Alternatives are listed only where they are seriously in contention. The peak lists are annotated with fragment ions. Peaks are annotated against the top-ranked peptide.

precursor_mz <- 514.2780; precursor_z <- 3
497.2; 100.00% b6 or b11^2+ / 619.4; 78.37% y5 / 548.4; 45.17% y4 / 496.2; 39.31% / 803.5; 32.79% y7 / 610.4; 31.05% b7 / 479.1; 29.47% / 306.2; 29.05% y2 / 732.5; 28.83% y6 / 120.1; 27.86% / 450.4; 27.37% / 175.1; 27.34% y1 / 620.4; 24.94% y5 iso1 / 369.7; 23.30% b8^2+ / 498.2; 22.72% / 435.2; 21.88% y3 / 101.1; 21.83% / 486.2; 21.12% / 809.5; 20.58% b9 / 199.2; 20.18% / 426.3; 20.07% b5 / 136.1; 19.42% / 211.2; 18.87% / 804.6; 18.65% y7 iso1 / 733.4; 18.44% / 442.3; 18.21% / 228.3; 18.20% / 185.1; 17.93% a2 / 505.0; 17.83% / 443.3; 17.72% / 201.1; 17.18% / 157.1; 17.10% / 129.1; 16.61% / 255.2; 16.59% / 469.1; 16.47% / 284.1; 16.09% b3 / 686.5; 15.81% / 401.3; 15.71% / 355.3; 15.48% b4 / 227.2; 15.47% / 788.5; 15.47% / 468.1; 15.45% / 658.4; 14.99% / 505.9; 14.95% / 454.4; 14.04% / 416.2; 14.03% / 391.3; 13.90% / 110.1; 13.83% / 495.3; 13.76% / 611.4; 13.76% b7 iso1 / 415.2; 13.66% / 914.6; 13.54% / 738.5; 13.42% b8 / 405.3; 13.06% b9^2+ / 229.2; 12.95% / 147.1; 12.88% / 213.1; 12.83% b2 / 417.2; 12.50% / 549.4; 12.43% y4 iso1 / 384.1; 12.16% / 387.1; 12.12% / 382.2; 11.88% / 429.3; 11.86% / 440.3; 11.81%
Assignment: DPAAAAIQALALEMR (99%)
Modified residues: none
Chemical formula: C66H113N19O21S
Mass error: +2.8 ppm
Bonds covered: 12 of 14
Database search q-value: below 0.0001
Organism: Toxoplasma gondii
Order not fixed by the main ion series: D1-P2, A6-I7

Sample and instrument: The material is from Toxoplasma gondii. The protease here was trypsin. The experiment used Orbitrap Eclipse as its mass spectrometer. MS2 resolution: low (0.5 m/z tolerance).